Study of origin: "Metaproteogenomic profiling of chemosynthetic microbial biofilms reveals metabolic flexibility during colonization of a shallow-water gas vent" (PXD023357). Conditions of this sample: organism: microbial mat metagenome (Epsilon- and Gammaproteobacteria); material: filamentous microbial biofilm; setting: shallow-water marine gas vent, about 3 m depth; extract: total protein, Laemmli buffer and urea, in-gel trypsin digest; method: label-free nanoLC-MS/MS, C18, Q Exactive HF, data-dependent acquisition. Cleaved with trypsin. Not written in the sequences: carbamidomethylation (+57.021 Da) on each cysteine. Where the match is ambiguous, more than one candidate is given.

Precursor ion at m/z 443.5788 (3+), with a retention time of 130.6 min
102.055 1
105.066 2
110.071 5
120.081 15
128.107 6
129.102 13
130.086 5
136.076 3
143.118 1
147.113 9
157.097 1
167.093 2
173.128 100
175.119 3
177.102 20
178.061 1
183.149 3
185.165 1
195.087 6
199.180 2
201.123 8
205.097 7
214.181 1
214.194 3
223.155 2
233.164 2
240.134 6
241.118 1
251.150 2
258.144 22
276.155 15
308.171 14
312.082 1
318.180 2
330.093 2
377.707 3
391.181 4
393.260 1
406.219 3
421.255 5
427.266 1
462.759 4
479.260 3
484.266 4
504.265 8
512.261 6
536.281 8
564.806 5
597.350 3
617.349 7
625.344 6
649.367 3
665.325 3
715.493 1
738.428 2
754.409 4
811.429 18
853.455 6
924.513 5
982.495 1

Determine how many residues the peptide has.
Residue count: 12.

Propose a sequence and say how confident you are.
SIGFIGHILDEK (prob. 99%)

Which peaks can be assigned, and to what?
102.055 is Imm-E | 110.071 is Imm-H | 120.081 is Imm-F | 129.102 is y1-H2O | 130.086 is y1-NH3 | 147.113 is y1 | 167.093 is internal GH-CO | 173.128 is a2 | 177.102 is internal GF-CO | 195.087 is internal GH | 201.123 is b2 | 205.097 is internal GF | 223.155 is internal HI-CO | 240.134 is b3-H2O | 251.150 is internal HI | 258.144 is b3 | 276.155 is y2 | 308.171 is internal IGH | 318.180 is internal IGF | 377.707 is y6^2 | 391.181 is y3 | 406.219 is y7^2 | 421.255 is internal IGHI | 462.759 is y8^2 | 479.260 is internal HILD | 504.265 is y4 | 564.806 is y10^2 | 617.349 is y5 | 754.409 is y6 | 811.429 is y7 | 924.513 is y8